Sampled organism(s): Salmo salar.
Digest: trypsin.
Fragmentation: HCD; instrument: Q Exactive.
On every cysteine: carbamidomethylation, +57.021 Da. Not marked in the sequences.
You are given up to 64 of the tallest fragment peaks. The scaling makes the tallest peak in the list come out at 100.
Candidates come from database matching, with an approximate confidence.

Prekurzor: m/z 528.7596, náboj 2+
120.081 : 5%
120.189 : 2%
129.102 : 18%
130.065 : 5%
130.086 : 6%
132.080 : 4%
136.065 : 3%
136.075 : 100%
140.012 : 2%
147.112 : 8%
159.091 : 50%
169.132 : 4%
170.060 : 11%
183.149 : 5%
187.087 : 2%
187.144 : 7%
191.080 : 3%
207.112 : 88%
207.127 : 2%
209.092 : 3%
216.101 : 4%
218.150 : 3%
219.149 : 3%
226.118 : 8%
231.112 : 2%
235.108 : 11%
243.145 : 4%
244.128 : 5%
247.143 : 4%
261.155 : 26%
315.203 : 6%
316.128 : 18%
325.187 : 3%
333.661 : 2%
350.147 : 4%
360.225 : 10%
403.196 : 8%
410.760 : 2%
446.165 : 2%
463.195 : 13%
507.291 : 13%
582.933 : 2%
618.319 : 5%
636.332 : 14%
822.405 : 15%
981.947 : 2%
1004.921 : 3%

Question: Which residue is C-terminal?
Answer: Lysine, K.

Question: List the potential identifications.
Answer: AYWEFVNK (99%)

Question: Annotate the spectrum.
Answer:
120.081: imm F
129.102: y1-H2O
130.086: y1-NH3
136.075: imm Y
147.112: y1
159.091: imm W
207.112: a2
219.149: internal FV-CO
235.108: b2
243.145: y2-H2O
244.128: y2-NH3
247.143: internal FV
261.155: y2
316.128: internal WE
350.147: internal YW
360.225: y3
403.196: y6-NH3++
463.195: internal WEF
507.291: y4
618.319: y5-H2O
636.332: y5
822.405: y6

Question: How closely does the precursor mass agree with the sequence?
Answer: Error -2.8 ppm vs. calculated m/z 528.7611.

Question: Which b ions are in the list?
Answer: b2.